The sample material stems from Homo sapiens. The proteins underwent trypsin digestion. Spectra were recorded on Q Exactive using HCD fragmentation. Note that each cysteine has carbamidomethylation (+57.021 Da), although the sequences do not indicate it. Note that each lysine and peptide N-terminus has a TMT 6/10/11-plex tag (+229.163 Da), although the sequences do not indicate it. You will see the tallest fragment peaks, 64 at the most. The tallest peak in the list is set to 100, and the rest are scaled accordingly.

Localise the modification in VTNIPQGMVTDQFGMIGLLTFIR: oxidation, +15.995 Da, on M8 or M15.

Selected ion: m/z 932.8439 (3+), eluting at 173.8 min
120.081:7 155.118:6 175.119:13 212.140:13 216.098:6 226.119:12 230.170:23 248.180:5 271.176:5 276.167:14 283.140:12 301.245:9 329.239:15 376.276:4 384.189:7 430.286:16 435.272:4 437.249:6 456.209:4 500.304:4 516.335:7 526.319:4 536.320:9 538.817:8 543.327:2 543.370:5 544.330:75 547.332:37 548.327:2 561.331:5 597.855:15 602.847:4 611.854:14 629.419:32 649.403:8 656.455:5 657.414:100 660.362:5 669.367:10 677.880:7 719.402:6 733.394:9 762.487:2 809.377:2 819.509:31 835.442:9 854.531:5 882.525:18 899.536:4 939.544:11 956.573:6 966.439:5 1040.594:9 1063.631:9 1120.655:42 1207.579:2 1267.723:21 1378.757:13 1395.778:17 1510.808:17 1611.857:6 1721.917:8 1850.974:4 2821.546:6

There is a fit between y10 at 1120.655, y11 at 1267.723 and y12 at 1395.778 and M8, and none between y10 at 1120.655, y11 at 1267.723 and y12 at 1395.778 and M15. The modification sits at M8, so the peptide is VTNIPQGM[+15.9949]VTDQFGMIGLLTFIR.

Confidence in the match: 90%
Peak identities:
ion	m/z
imm. F	120.081
y1	175.119
int(TN)	216.098
int(PQ)	226.119
tag ion	230.170
y2-NH3	271.176
int(PQG)	283.140
a1	301.245
b1	329.239
b2	430.286
y3	435.272
a3	516.335
b3-H2O	526.319
y4	536.320
b3	544.330
a4	629.419
y5	649.403
b4	657.414
y6	762.487
y7	819.509
a6	854.531
b6	882.525
b7	939.544
y9	1063.631
y10	1120.655
y11	1267.723
y12-NH3	1378.757
y12	1395.778
y13	1510.808
y14	1611.857
y17-CH4SO	1850.974